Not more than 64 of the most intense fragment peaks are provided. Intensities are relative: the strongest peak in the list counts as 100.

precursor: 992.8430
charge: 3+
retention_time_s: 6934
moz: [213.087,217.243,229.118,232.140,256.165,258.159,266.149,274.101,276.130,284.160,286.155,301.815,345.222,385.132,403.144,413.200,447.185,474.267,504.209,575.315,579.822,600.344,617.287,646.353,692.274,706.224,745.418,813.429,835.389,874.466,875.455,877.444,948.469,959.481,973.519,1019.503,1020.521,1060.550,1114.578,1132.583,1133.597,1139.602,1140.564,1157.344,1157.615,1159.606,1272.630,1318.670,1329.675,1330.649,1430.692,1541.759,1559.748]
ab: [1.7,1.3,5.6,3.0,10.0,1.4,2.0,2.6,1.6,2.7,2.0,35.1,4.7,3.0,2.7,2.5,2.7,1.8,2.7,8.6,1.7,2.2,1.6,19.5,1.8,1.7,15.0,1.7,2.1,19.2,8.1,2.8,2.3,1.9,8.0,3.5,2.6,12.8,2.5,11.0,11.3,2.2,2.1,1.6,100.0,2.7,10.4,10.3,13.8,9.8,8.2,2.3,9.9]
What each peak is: 213.087 = internal DP; 229.118 = internal DL; 232.140 = y2; 256.165 = b3; 258.159 = internal WV-28; 266.149 = internal PSV-18; 274.101 = internal TGD; 284.160 = internal PSV; 286.155 = internal WV; 345.222 = y3; 403.144 = internal ETGD; 413.200 = internal PSVE; 447.185 = internal PYAD; 474.267 = y4; 575.315 = y5; 646.353 = y6; 745.418 = y7; 874.466 = y8; 973.519 = y9; 1019.503 = b10; 1060.550 = y10; 1114.578 = b11-18; 1132.583 = b11; 1139.602 = y11-18; 1157.615 = y11; 1272.630 = y12; 1318.670 = b12; 1329.675 = y13; 1430.692 = y14; 1541.759 = y15-18; 1559.748 = y15
Proposed peptide: ALAFGPYADLLWVETGDPSVEVATELGR (0.99)
PTMs: none
Monoisotopic mass: 2975.4917 Da
Backbone bonds with an ion: 18 of 27
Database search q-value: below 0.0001
Source protein: Isocitrate lyase (SMACR_05989, A0A8S8ZY88)
Protein positions: 330-357
Observed mass: 2975.507 Da
Stretches of unproven order: A1-A3, F4-L10, G27-R28

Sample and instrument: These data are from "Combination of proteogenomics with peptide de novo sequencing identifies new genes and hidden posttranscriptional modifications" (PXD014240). Sample organism: Sordaria macrospora. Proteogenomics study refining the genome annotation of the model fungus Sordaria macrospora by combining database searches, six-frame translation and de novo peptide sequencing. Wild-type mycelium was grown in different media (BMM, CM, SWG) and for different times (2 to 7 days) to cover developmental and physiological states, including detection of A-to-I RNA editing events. The sample: strain: R19027 (wild type); genotype: wild type; genome: PRJNA391581; material: mycelium; time: 7 days; medium: BMM liquid medium; method: trypsin digestion, pH 8. Protease: trypsin.